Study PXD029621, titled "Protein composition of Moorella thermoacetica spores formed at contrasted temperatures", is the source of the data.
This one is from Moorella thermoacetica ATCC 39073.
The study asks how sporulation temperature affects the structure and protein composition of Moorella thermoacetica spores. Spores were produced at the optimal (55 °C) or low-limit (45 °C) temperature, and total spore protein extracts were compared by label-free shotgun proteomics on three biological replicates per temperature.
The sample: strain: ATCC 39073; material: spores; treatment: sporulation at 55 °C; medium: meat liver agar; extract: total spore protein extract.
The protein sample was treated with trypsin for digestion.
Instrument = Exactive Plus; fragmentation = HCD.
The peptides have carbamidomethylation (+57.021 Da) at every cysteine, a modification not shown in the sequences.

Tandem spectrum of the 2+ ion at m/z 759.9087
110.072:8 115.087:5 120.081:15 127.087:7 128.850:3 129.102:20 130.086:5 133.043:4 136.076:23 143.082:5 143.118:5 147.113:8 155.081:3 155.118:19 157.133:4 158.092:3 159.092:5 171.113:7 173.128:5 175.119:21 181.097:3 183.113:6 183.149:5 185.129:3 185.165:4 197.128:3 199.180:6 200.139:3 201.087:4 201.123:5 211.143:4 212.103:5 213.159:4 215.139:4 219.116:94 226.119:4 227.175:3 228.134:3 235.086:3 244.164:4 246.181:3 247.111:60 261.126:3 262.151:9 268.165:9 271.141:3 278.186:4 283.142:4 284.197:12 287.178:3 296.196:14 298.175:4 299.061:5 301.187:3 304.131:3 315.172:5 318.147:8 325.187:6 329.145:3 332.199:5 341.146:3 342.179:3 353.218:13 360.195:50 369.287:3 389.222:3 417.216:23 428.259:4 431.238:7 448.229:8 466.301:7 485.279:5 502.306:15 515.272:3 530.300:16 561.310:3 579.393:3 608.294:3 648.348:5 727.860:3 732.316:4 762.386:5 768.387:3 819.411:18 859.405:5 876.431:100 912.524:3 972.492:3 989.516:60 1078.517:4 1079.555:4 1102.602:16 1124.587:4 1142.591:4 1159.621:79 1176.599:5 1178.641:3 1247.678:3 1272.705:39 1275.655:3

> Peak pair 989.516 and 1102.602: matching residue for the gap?
The spacing of 113.086 matches leucine or isoleucine (L/I), whose residue mass is 113.084.

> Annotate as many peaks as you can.
175.119 → y1 +R
262.151 → y2 +S
448.229 → y3 +W
561.310 → y4 +L
648.348 → y5 +S
762.386 → y6 +N
819.411 → y7 +G
876.431 → y8 +G
989.516 → y9 +I
1102.602 → y10 +L
1159.621 → y11 +G
1272.705 → y12 +I
247.111 → b2 +M(ox)V
360.195 → b3 +I
417.216 → b4 +G
530.300 → b5 +L
158.092 → y1-NH3
859.405 → y8-NH3
972.492 → y9-NH3
1142.591 → y11-NH3
183.113 → b2-CH4SO
296.196 → b3-CH4SO
353.218 → b4-CH4SO
466.301 → b5-CH4SO
219.116 → a2
332.199 → a3
389.222 → a4
502.306 → a5
143.118 → int(IG-CO)
171.113 → int(IG)
173.128 → int(SL-CO)
185.165 → int(VI-CO)
199.180 → int(LI-CO)
201.123 → int(SL)
213.159 → int(VI)
227.175 → int(LI)
228.134 → int(IGG)
284.197 → int(IGL)
342.179 → int(IGGN)
159.092 → imm. W

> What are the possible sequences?
  M(ox)VIGLIGGNSLWSR, probability 0.99

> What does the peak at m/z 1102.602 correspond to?
m/z 1102.602 is labelled y10, which refers to the last 10 residues (LIGGNSLWSR), charge 1+.

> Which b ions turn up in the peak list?
b2, b3, b4 and b5.

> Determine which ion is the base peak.
For m/z 876.431, the assignment is y8: the last 8 residues (GGNSLWSR), charge 1+.